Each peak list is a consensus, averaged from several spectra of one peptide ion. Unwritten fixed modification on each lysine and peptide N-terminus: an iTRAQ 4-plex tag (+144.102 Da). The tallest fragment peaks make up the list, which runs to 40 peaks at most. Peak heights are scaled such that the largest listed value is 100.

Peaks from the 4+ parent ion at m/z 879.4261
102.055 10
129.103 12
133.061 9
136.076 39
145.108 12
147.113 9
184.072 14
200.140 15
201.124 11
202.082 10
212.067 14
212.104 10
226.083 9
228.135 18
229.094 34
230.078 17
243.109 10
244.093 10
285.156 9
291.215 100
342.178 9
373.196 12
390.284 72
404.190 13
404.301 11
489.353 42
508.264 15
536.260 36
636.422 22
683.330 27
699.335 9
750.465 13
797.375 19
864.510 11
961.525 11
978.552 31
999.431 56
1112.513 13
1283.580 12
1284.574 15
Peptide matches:
* NNYFNSDIGNINQDDNNVNNINNNFVVK (firm)
Matched intensity: 86%
Cleavages seen: 14 of 27
Labelled peaks: 291.22 y1, 390.28 y2, 489.35 y3, 636.42 y4, 750.47 y5, 864.51 y6, 978.55 y7, 373.20 b2, 536.26 b3, 683.33 b4, 797.38 b5, 999.43 b7, 1112.51 b8, 1283.58 b10, 961.53 y7-17, 508.26 a3, 184.07 int(NS-18), 200.14 int(NI-28), 202.08 int(NS), 228.14 int(NI), 229.09 int(NN), 230.08 int(DN), 243.11 int(NQ), 244.09 int(QD), 285.16 int(IGN), 342.18 int(NIN), 136.08 Imm-Y, 145.11 whole tag, 1284.57 b10 iso1

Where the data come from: This sample is of Plasmodium falciparum origin. Frag. method: HCD.